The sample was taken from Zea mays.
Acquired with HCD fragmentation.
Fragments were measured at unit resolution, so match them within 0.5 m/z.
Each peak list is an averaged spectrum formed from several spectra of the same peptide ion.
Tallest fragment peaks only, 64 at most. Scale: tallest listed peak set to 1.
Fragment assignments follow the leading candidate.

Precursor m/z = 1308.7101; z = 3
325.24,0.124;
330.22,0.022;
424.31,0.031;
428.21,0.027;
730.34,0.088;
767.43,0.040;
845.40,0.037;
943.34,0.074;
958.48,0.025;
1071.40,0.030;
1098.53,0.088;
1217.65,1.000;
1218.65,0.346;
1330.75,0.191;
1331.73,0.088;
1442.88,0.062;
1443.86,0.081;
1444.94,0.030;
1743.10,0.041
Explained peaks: 730.34 y6, 1442.88 y12, 1098.53 b10
Match: IETQPFSPVVQFEQDPVQILDALLPLYLNSQILR (prob. 60%) / another sequence or form (prob. 40%)